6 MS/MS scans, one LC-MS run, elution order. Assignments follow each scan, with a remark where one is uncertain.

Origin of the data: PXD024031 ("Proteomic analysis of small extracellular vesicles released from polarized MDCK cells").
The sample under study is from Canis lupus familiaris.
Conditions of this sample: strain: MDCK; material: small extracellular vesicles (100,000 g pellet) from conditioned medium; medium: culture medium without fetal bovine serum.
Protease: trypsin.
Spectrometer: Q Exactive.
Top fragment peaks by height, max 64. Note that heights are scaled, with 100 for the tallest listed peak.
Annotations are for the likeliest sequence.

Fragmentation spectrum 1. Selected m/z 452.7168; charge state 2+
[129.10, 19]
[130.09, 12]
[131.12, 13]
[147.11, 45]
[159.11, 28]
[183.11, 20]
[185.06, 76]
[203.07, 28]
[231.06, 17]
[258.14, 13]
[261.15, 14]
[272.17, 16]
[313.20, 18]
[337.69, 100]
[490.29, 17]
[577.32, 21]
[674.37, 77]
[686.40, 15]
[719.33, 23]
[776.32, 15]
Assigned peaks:
y1 147.11
y4 490.29
y5 577.32
y6 674.37
y6(2+) 337.69
b2 231.06
y1-H2O 129.10
y1-NH3 130.09
y2-H2O 258.14
a2 203.07
Best candidate: DDPSTIEK
Est. probability: 0.85
Other possibilities: none
Explained intensity: 59%
Cleavages seen: 4 of 7

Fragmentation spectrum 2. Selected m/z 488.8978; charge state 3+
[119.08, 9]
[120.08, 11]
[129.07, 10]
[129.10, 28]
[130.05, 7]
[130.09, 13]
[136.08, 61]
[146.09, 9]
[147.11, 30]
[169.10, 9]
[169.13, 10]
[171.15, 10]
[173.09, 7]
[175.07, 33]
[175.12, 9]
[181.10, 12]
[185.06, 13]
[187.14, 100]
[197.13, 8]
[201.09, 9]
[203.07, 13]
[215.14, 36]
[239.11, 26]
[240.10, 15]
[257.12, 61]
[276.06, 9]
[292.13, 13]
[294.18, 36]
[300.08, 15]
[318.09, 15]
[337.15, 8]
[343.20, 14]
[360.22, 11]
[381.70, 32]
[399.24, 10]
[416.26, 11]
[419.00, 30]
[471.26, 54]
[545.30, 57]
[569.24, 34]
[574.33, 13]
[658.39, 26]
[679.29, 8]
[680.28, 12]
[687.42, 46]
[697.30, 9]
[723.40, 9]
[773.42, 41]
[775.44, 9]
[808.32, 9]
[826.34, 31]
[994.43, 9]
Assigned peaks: no assignments
Best candidate: no confident match

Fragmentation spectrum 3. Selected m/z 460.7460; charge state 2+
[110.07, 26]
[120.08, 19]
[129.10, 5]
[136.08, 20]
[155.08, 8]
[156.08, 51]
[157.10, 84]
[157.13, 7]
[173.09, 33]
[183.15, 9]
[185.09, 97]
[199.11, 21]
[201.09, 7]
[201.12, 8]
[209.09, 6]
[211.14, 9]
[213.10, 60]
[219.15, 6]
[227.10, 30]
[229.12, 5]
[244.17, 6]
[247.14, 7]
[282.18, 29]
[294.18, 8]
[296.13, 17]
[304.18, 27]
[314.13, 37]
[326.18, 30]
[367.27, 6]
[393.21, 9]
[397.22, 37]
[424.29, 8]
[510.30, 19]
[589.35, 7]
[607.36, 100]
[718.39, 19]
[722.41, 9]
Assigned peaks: no assignments
Best candidate: no peptide assigned

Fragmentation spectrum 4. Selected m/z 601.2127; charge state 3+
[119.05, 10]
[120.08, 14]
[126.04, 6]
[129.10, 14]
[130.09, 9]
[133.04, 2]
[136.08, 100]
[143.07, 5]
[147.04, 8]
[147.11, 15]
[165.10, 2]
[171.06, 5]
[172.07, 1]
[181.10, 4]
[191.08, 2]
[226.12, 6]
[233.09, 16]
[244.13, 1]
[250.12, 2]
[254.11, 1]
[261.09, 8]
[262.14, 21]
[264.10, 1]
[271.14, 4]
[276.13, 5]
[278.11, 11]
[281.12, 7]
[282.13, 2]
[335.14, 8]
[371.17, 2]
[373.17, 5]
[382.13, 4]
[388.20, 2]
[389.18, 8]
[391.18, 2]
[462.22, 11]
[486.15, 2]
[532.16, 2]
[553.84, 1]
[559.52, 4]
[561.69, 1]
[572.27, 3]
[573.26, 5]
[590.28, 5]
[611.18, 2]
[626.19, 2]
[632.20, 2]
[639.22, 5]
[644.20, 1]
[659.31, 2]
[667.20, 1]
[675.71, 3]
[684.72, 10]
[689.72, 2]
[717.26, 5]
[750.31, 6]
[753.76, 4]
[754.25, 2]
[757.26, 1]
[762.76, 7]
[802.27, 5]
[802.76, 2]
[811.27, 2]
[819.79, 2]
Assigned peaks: no assignments
Best candidate: unidentified

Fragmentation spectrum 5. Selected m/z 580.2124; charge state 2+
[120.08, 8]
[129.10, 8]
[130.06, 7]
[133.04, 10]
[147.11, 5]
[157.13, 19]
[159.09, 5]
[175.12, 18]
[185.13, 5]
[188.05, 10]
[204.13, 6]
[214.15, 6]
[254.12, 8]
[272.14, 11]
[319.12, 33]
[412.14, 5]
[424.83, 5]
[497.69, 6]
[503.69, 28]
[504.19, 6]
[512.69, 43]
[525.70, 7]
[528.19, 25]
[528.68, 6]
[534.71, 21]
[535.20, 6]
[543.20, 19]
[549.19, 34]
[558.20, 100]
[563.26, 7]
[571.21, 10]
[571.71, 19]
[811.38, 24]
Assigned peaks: no assignments
Best candidate: no reliable match

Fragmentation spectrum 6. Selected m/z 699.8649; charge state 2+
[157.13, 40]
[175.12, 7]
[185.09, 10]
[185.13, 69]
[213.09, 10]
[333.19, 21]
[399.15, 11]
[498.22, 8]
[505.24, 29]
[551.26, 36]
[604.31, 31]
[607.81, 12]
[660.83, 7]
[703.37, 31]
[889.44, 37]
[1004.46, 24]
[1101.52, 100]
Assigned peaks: no assignments
Best candidate: unassigned